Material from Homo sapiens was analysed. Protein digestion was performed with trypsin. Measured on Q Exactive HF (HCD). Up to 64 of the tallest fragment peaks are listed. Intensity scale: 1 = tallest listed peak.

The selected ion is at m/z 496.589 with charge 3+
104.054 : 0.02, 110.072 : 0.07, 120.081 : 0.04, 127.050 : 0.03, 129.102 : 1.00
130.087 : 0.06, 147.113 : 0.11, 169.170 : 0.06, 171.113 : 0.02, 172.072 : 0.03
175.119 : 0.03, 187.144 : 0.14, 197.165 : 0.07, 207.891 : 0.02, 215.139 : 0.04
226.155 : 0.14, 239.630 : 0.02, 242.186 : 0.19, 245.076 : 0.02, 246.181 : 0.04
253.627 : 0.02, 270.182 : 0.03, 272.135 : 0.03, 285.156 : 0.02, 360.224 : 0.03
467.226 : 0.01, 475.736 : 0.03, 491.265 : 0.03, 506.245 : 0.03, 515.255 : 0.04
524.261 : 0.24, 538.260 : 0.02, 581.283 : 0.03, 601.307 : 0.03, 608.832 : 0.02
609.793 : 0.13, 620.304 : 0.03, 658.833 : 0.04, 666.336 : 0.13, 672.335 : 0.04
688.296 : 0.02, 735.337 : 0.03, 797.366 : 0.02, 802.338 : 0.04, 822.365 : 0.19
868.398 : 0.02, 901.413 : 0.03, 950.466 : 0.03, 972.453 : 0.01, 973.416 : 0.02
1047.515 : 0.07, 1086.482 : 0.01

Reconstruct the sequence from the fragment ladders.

Precursor m/z = 496.589, charge = 3+, neutral mass = 1486.745 Da.

Here is the y series, read from the C-terminus and starting from water plus a proton (19.018):
y1 147.113: +128.095 = K
y2 246.181: +99.068 = V
y3 360.224: +114.043 = N
y4 491.265: +131.041 = M
y5 620.304: +129.039 = E
y6 735.337: +115.033 = D
y7 822.365: +87.028 = S
y8 950.466: +128.101 = K
y9 1047.515: +97.049 = P
End of the y ladder to MH+: 440.24 = an unresolved gap

So far the sequence reads <gap 440.24>PKSDEMNVK, with masses in place of the unread parts.

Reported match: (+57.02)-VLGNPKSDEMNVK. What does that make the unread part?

440.24 Da is (+57.02)-VLGN, whose residues add up to 440.238.
Its calculated mass is 1486.745 Da, and the precursor gives 1486.745.

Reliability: 85%
Fragment matches: 129.102 -> a1; 524.261 -> y9++; 242.186 -> a2; 822.365 -> y7; 226.155 -> internal-PK; 609.793 -> y11++; 666.336 -> y12++; 147.113 -> y1; 1047.515 -> y9; 130.087 -> y1-NH3; 246.181 -> y2; 515.255 -> y9-H2O++; 491.265 -> y4; 620.304 -> y5; 950.466 -> y8; 475.736 -> y8++; 172.072 -> internal-GN; 735.337 -> y6; 581.283 -> y10++; 270.182 -> b2; 360.224 -> y3; 285.156 -> internal-LGN; 688.296 -> internal-PKSDEM; 171.113 -> internal-LG; 104.054 -> M immonium; 245.076 -> internal-DE; 467.226 -> y8-NH3++